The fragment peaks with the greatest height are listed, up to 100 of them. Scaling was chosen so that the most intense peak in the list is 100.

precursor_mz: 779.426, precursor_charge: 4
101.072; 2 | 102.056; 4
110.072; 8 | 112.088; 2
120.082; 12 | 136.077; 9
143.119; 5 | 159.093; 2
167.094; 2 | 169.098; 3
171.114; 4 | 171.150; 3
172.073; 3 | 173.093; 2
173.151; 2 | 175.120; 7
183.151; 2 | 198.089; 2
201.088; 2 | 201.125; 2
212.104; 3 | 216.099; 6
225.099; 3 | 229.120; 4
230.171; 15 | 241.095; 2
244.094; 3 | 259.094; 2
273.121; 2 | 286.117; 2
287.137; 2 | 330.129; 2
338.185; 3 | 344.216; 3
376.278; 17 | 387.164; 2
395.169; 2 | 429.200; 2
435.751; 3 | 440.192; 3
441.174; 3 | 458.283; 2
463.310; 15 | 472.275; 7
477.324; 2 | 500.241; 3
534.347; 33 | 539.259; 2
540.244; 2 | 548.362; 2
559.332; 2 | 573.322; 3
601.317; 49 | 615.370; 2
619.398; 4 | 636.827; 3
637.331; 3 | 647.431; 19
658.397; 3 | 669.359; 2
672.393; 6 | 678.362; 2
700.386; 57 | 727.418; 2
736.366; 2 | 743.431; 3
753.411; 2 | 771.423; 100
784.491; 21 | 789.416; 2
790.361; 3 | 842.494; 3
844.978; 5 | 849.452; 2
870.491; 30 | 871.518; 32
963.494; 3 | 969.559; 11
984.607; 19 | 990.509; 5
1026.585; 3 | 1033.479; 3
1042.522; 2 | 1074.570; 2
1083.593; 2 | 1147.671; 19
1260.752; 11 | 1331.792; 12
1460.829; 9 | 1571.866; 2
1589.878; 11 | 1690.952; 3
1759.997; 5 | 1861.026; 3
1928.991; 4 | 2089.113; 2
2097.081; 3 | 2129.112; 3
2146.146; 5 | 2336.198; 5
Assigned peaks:
b5+	771.423
b4+	700.386
b3+	601.317
y3+	534.347
y6+	871.518
b6+	870.491
y5+	784.491
y8+	1147.671
y4+	647.431
y7+	984.607
y1+	376.278
cleaved tag	230.171
y2+	463.310
y10+	1331.792
y12+	1589.878
b7+	969.559
y9+	1260.752
Y immonium	136.077
y11+	1460.829
H immonium	110.072
b2+	472.275
NT internal	216.099
a4+	672.393
y14+	1759.997
y13++	844.978
y19+	2146.146
VA-CO internal	143.119
VA internal	171.114
E immonium	102.056
EV internal	229.120
b1+	344.216
b8+	1026.585
y15+	1861.026
GN internal	172.073
a5+	743.431
a3+	573.322
a6+	842.494
SH internal	225.099
LSH internal	338.185
y19-NH3+	2129.112
LS internal	201.125
y12-H2O+	1571.866
y18+	2089.113
EEA internal	330.129
EE internal	259.094
AVEE internal	429.200
Q immonium	101.072
b5-H2O+	753.411
NT-H2O internal	198.089
TA internal	173.093
GGGN internal	286.117
EA internal	201.088
NTA internal	287.137
GNT internal	273.121
Sequence: (+229.16)-NQEVAVVGGGNTAVEEALYLSHIASK(+229.16) - firm
Chemical formula: C131[13C]8H226N34[15N]2O44 | Monoisotopic mass: 3113.6763 Da | Share of listed intensity explained: 82% | Bond coverage: 23 of 25 | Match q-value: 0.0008

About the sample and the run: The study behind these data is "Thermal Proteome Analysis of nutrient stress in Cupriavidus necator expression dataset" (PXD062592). Taxonomy: Cupriavidus necator H16. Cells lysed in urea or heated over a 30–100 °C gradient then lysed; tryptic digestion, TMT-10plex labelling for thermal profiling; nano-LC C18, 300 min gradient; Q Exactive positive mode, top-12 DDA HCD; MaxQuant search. Conditions of this sample: strain: H16; material: cells. Digest: trypsin. Acquisition instrument: Q Exactive. Note that fragments of known charge are reported as if singly charged.